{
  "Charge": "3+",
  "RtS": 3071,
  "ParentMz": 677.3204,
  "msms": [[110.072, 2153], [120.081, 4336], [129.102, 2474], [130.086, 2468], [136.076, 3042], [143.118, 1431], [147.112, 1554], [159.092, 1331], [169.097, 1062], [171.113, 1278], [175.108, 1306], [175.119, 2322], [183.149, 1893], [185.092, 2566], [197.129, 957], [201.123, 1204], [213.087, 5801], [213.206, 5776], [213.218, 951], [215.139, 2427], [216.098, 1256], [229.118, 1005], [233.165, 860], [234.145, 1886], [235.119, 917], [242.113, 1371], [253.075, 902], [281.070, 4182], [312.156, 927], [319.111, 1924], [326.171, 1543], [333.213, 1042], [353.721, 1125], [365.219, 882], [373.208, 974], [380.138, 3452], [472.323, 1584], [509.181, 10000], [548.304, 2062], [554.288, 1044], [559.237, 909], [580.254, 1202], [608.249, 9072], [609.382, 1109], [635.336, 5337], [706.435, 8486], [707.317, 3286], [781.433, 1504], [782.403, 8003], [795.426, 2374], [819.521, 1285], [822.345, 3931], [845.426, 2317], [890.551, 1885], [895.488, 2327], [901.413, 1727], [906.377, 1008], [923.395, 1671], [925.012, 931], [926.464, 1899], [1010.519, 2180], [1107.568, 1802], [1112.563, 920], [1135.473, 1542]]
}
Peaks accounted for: immonium H 110.072 | immonium F 120.081 | y1-H2O 129.102 | y1-NH3 130.086 | y1 147.112 | int(PD-CO) 185.092 | int(VE-CO) 201.123 | int(PD) 213.087 | int(SQ) 216.098 | int(VE) 229.118 | y2 234.145 | a2 253.075 | b2 281.070 | int(PDI) 326.171 | y3 333.213 | b3 380.138 | b4 509.181 | y5 548.304 | y10^2 554.288 | b10-H2O^2 559.237 | a5 580.254 | b5 608.249 | y6 635.336 | b6 707.317 | y7 782.403 | b7 822.345 | y8 895.488 | b8 923.395 | y9 1010.519 | y10 1107.568 | b10 1135.473
Peptide matches: {"C[Pyro-carbamidomethyl]HVEVVDTPDIFSSQVSK": "75%"}
Observed mass: 2028.939 Da

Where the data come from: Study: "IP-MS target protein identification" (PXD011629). Experimental condition: material: SDS-PAGE gel band of immunoprecipitate; treatment: immunoprecipitation with monoclonal antibody; extract: antibody pull-down, in-gel digest. Enzyme: trypsin. Fragmentation used: HCD.